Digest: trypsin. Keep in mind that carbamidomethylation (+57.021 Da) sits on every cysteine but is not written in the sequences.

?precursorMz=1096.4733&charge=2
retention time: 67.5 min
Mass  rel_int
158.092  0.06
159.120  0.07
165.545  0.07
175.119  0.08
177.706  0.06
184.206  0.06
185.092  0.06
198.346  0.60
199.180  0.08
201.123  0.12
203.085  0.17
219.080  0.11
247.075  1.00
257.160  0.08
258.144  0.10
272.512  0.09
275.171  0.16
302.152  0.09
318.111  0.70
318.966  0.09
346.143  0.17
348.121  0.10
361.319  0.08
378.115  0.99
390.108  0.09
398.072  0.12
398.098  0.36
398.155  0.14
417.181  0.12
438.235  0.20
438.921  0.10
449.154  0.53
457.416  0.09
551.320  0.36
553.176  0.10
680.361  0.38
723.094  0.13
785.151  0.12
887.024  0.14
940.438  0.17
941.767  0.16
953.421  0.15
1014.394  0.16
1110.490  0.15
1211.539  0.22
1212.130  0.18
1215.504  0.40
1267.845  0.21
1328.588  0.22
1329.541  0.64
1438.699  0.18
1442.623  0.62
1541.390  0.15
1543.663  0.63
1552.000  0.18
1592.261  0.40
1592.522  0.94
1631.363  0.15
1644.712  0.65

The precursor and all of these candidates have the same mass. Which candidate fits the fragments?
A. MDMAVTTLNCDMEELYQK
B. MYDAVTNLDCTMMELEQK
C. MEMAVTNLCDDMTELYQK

Answer: A
Counting the matched b and y ions gives 13 for A, 1 for B and 4 for C.

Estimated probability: 99%
Marked peaks: 201.123 is internal VT, 203.085 is internal MA, 219.080 is a2, 247.075 is b2, 257.160 is y2-18, 258.144 is y2-17, 275.171 is y2, 302.152 is internal MAV, 318.111 is internal DMA, 378.115 is b3, 390.108 is internal NCD, 417.181 is internal DMAV, 438.235 is y3, 449.154 is b4, 551.320 is y4, 680.361 is y5, 940.438 is y7, 1215.504 is y9, 1329.541 is y10, 1442.623 is y11, 1543.663 is y12, 1644.712 is y13